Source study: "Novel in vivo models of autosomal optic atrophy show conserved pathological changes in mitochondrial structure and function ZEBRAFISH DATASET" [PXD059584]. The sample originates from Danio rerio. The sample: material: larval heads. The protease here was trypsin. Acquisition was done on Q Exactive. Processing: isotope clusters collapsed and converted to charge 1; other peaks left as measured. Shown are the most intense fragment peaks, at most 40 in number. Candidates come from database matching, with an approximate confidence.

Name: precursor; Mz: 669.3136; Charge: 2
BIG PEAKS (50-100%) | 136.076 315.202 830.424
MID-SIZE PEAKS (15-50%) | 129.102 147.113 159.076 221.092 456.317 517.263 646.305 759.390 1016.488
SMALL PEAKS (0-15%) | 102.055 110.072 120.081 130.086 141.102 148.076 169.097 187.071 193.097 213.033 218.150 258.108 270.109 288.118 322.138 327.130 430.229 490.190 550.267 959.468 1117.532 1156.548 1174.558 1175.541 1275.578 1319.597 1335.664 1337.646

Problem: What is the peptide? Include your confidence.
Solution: YGTGEALESDPAK
Assignment confidence: 0.99

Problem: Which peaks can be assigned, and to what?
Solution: 147.113 -> y1 | 218.150 -> y2 | 315.202 -> y3 | 430.229 -> y4 | 517.263 -> y5 | 646.305 -> y6 | 759.390 -> y7 | 830.424 -> y8 | 959.468 -> y9 | 1016.488 -> y10 | 1117.532 -> y11 | 1174.558 -> y12 | 221.092 -> b2 | 322.138 -> b3 | 129.102 -> y1-H2O | 130.086 -> y1-NH3 | 550.267 -> y11-H2O(2+) | 1156.548 -> y12-H2O | 490.190 -> b5-H2O | 193.097 -> a2 | 141.102 -> int PA-CO | 159.076 -> int GT | 169.097 -> int PA | 187.071 -> int GE | 258.108 -> int GEA | 270.109 -> int TGE-H2O | 288.118 -> int TGE | 102.055 -> imm E | 136.076 -> imm Y

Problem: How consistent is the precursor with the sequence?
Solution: The calculated m/z comes out at 669.3146, for an error of -1.5 ppm.

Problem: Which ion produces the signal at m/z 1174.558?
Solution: The m/z 1174.558 peak is y12, meaning the last 12 residues (GTGEALESDPAK), charge 1+.

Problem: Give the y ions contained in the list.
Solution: y1, y2, y3, y4, y5, y6, y7, y8, y9, y10, y11 and y12.

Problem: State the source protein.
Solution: Titin isoform X1 (ttn.2, A0AC58GHF7), residues 24661 to 24673.